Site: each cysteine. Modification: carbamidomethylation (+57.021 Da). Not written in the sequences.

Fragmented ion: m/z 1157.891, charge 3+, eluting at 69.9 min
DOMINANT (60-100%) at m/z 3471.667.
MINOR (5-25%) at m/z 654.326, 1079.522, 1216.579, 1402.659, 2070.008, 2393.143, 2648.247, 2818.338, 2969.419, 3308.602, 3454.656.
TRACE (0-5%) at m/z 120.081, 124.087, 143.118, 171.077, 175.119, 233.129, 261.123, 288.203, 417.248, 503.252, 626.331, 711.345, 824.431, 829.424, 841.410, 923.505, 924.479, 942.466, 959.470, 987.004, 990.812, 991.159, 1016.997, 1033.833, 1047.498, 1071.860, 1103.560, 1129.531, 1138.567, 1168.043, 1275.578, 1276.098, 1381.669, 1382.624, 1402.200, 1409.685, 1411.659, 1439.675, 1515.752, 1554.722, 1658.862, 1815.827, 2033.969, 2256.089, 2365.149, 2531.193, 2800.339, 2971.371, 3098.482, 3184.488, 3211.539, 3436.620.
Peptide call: YPIEHGIITNWDDMEK[+14.0157]IWHHTFYNELR - likely, 75%
Marked peaks: 120.081 [imm F]; 175.119 [y_1]; 233.129 [a_2]; 261.123 [b_2]; 288.203 [y_2]; 417.248 [y_3]; 503.252 [b_4]; 654.326 [b_11-NH3++]; 711.345 [b_12-H2O++]; 829.424 [y_12++]; 841.410 [y_6]; 923.505 [b_8]; 942.466 [y_7]; 959.470 [y_14++]; 1016.997 [y_15++]; 1079.522 [y_8]; 1138.567 [b_10]; 1216.579 [y_9]; 1402.659 [y_10]; 1439.675 [b_12]; 1515.752 [y_11]; 1554.722 [b_13]; 2070.008 [b_17]; 2256.089 [b_18]; 2365.149 [a_19]; 2393.143 [b_19]; 2531.193 [y_19-H2O]; 2969.419 [y_23]; 3098.482 [y_24]; 3184.488 [b_25]; 3211.539 [y_25]; 3308.602 [y_26]; 3471.667 [prec]

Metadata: Sample origin: Homo sapiens. Sample conditions: material: laser-microdissected glomeruli (FFPE kidney biopsy). The digesting enzyme was trypsin.